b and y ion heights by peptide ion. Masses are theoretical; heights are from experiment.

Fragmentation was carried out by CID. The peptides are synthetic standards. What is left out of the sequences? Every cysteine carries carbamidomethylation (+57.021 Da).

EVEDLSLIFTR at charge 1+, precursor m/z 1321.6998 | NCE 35
423.235 11 y3
473.188 6 b4
536.319 23 y4
586.272 5 b5
649.403 22 y5
673.304 7 b6
736.435 38 y6
786.388 17 b7
849.519 999 y7
899.472 15 b8
964.546 203 y8
1046.540 3 b9
1093.589 16 y9
1147.588 2 b10
1192.657 158 y10

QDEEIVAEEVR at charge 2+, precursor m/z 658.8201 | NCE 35
244.093 37 b2
274.187 94 y2
373.135 40 b3
403.230 224 y3
472.756 5 y8(2+)
502.178 89 b4
532.273 307 y4
594.791 23 y10(2+)
603.310 999 y5
615.262 175 b5
702.378 882 y6
714.330 145 b6
785.368 71 b7
815.462 281 y7
914.410 62 b8
944.505 139 y8
1043.453 44 b9
1073.547 118 y9
1142.521 45 b10
1188.574 20 y10

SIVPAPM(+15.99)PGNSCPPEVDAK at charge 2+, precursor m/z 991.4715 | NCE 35
300.192 2 b3
333.177 8 y3
397.245 4 b4
432.245 6 y4
468.282 8 b5
561.288 3 y5
565.334 2 b6
587.264 4 y11(2+)
635.790 5 y12(2+)
658.341 7 y6
709.308 1 y13(2+)
712.370 26 b7
755.393 99 y7
757.834 209 y14(2+)
793.353 7 y15(2+)
809.423 34 b8
841.879 999 y16(2+)
866.444 6 b9
891.413 173 y17(2+)
915.424 18 y8
980.487 6 b10
1002.456 16 y9
1067.519 6 b11
1116.499 5 y10
1173.521 3 y11
1227.550 48 b12
1270.573 89 y12
1324.602 3 b13
1417.609 5 y13
1421.655 1 b14
1514.661 36 y14
1550.698 6 b15
1585.698 5 y15
1649.766 13 b16
1682.751 27 y16
1764.793 10 b17
1835.830 2 b18

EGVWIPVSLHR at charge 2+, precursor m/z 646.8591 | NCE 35
187.071 5 b2
286.140 21 b3
312.178 16 y2
411.253 3 y7(2+)
425.262 8 y3
472.219 97 b4
504.293 102 y8(2+)
512.294 39 y4
553.827 17 y9(2+)
582.338 24 y10(2+)
585.303 258 b5
611.362 10 y5
682.356 5 b6
708.415 999 y6
781.424 10 b7
821.499 120 y7
868.456 2 b8
981.540 12 b9
1007.578 84 y8
1118.599 18 b10
1163.668 1 y10

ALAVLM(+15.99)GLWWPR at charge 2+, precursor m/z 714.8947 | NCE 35
256.166 46 b3
272.172 375 y2
355.234 126 b4
458.251 847 y3
468.318 78 b5
481.239 53 y7(2+)
587.315 132 y9(2+)
615.353 242 b6
622.834 215 y10(2+)
644.330 464 y4
672.375 140 b7
679.376 304 y11(2+)
757.414 103 y5
785.459 352 b8
814.436 267 y6
961.471 274 y7
971.538 999 b9
1074.555 206 y8
1157.618 750 b10
1173.624 80 y9
1244.661 20 y10
1254.670 17 b11

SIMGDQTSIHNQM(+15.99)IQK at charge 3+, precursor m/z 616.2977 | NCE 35
201.123 35 b2
268.149 2 y4(2+)
275.171 5 y2
332.164 15 b3
332.178 15 y5(2+)
388.255 7 y3
389.185 5 b4
389.200 5 y6(2+)
504.212 5 b5
514.271 6 y8(2+)
535.291 3 y4
592.772 11 b11(2+)
608.311 144 y10(2+)
632.271 4 b6
656.801 3 b12(2+)
663.349 5 y5
672.340 20 y11(2+)
729.854 23 y12(2+)
730.319 20 b13(2+)
733.319 8 b7
758.365 311 y13(2+)
777.392 6 y6
786.861 22 b14(2+)
820.351 8 b8
823.885 999 y14(2+)
850.890 18 b15(2+)
880.427 2 y15(2+)
914.451 2 y7
933.435 1 b9
1027.535 4 y8
1070.494 1 b10
1114.567 1 y9
1215.615 1 y10

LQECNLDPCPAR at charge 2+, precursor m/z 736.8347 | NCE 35
242.150 55 b2
246.156 9 y2
343.209 96 y3
358.163 17 y6(2+)
371.193 35 b3
503.239 60 y4
531.223 23 b4
551.742 16 y9(2+)
600.292 999 y5
616.263 49 y10(2+)
645.266 34 b5
680.293 69 y11(2+)
715.319 432 y6
758.350 111 b6
828.403 63 y7
873.377 484 b7
942.446 97 y8
970.430 3 b8
1102.477 102 y9
1130.460 116 b9
1227.513 5 b10
1231.519 257 y10
1298.550 59 b11

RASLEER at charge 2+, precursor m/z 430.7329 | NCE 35
175.119 999 y1
228.146 29 b2
273.648 63 y4(2+)
279.156 37 b5(2+)
304.162 672 y2
315.178 78 b3
317.164 104 y5(2+)
352.682 778 y6(2+)
428.262 19 b4
546.288 88 y4
557.304 709 b5
633.320 116 y5
686.347 738 b6
704.357 279 y6

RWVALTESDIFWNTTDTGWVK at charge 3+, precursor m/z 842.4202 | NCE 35
245.145 38 y4(2+)
246.181 114 y2
257.150 21 b4(2+)
343.188 54 b2
353.182 92 y6(2+)
364.216 45 b6(2+)
432.261 206 y3
442.256 117 b3
454.230 112 y8(2+)
472.253 98 b8(2+)
489.282 247 y4
511.251 116 y9(2+)
513.293 112 b4
586.309 300 b10(2+)
590.330 255 y5
604.291 240 y10(2+)
626.377 243 b5
659.843 350 b11(2+)
677.825 384 y11(2+)
705.357 619 y6
727.425 371 b6
734.367 366 y12(2+)
752.883 807 b12(2+)
806.404 999 y7
809.904 604 b13(2+)
835.396 67 y14(2+)
856.468 150 b7
860.428 339 b14(2+)
907.452 373 y8
910.952 205 b15(2+)
943.500 310 b8
950.442 201 y16(2+)
968.465 372 b16(2+)
1006.984 193 y17(2+)
1018.989 403 b17(2+)
1021.495 523 y9
1042.502 205 y18(2+)
1058.526 373 b9
1092.036 194 y19(2+)
1171.611 560 b10
1185.076 58 y20(2+)
1190.074 750 b20(2+)
1207.574 309 y10
1318.679 294 b11
1354.643 198 y11
1467.727 43 y12
1504.758 38 b12
1582.754 15 y13
1618.801 23 b13

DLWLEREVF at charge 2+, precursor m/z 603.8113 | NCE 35
229.118 42 b2
265.155 65 y2
340.174 4 y5(2+)
394.197 11 y3
396.716 7 y6(2+)
407.216 27 b6(2+)
415.198 162 b3
471.738 222 b7(2+)
489.756 258 y7(2+)
521.272 999 b8(2+)
528.282 113 b4
546.298 13 y8(2+)
550.298 81 y4
657.324 47 b5
679.341 158 y5
792.425 200 y6
813.425 78 b6
942.468 353 b7
978.504 59 y7
1041.536 743 b8